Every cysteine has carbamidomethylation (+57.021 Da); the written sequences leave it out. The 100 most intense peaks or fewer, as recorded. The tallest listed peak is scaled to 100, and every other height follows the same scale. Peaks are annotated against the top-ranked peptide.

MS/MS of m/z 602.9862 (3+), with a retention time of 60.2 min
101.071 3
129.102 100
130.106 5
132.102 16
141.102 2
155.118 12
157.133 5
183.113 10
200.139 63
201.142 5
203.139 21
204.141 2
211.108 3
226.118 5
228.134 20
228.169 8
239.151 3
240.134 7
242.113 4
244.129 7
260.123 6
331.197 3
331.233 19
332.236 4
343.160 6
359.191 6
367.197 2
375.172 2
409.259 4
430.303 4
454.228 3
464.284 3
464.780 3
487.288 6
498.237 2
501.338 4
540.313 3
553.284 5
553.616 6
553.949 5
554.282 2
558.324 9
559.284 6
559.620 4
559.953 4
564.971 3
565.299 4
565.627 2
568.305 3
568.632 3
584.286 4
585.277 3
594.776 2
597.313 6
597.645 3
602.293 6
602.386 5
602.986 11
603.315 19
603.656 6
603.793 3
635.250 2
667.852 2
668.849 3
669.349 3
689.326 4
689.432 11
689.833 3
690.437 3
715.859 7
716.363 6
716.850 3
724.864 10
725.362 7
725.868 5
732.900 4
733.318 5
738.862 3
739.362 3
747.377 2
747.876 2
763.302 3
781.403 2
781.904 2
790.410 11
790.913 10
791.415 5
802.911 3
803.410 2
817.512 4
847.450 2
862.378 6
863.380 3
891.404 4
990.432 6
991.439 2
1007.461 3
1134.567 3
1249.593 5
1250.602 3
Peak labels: 132.102 y1, 203.139 y2, 331.233 y3, 430.303 y4, 501.338 y5, 817.512 y8, 409.259 y8++, 668.849 y12++, 732.900 y13++, 790.410 y14++, 564.971 y15+++, 228.134 b2, 343.160 b3, 862.378 b7, 990.432 b8, 689.326 b12++, 738.862 b13++, 802.911 b14++, 464.284 y9-H2O++, 464.780 y9-NH3++, 781.403 y14-H2O++, 781.904 y14-NH3++, 211.108 b2-NH3, 454.228 b4-NH3, 584.286 b5-H2O, 594.776 b10-NH3++, 200.139 a2, 597.313 p-NH3+++, 602.986 p+++, 228.169 internal VK, 242.113 internal STA-H2O, 244.129 internal DK, 260.123 internal STA, 359.191 internal STAV, 101.071 immonium Q, 201.142 a2 M+1, 204.141 y2 M+1, 332.236 y3 M+1, 597.645 p-NH3+++ M+1, 669.349 y12++ M+1, 689.833 b12++ M+1, 739.362 b13++ M+1, 790.913 y14++ M+1, 791.415 y14++ M+2, 803.410 b14++ M+1, 863.380 b7 M+1, 991.439 b8 M+1
Rank 1: NLDKMMEQKSTAVKAL, 99%
Calculated monoisotopic mass: 1805.9379 Da
Bond coverage: 11 of 15
Protein match: Dihydrolipoyl dehydrogenase, mitochondrial (DLD, P09622)
Taxon: Homo sapiens
Measured neutral mass: 1805.937 Da

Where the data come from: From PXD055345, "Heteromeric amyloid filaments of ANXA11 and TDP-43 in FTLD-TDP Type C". Sample source (organism): Homo sapiens. Sample details: material: prefrontal cortex, sarkosyl-insoluble filament extract; clinical group: FTLD-TDP type C; extract: sarkosyl-insoluble, chymotrypsin digest; fraction: 4. Enzyme: chymotrypsin. The instrument was Q Exactive Plus, and the fragmentation method was HCD.